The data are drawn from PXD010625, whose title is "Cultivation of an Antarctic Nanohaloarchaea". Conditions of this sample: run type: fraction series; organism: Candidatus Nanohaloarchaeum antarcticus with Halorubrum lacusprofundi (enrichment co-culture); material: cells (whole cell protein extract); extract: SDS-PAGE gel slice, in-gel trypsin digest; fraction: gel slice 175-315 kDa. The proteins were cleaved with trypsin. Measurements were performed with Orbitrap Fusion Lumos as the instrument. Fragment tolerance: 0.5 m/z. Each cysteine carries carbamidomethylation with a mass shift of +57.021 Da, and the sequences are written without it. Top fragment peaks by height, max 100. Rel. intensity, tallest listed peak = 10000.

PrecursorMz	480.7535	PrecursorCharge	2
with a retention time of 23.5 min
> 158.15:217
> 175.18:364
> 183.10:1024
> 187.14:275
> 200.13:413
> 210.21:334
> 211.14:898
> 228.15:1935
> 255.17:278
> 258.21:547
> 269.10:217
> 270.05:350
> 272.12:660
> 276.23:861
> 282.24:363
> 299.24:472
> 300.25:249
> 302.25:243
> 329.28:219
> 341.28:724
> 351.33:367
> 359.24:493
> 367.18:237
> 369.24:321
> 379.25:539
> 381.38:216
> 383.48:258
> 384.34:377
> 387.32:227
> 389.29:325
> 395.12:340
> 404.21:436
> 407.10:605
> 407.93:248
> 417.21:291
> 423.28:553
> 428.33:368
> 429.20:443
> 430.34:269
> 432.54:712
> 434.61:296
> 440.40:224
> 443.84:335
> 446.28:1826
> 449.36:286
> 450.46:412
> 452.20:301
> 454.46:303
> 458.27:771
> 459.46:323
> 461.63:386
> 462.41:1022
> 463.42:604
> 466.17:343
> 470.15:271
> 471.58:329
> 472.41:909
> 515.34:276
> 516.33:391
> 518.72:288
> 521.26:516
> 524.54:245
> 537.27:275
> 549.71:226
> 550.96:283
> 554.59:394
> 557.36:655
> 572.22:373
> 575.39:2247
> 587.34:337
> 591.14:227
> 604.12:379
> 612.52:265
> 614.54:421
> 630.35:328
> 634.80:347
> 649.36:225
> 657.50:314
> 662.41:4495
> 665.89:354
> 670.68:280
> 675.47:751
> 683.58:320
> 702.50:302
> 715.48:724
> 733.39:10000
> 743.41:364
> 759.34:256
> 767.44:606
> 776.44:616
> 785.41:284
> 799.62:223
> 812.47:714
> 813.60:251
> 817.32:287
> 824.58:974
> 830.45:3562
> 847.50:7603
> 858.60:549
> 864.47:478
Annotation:
mz,ion
276.23,y2
389.29,y3
446.28,y4
575.39,y5
662.41,y6
733.39,y7
847.50,y8
228.15,b2
299.24,b3
515.34,b5
428.33,y4-H2O
557.36,y5-H2O
830.45,y8-NH3
210.21,b2-H2O
211.14,b2-NH3
282.24,b3-NH3
369.24,b4-NH3
Proposed peptides:
  LNASEGLEK (prob. 99%)
Mods: none; Formula: C40H69N11O16; Calculated monoisotopic mass: 959.4924 Da; Mass error: +0.1 ppm; Backbone bonds with an ion: 7 of 8; Observed mass: 959.492 Da; Stretches of unproven order: E8-K9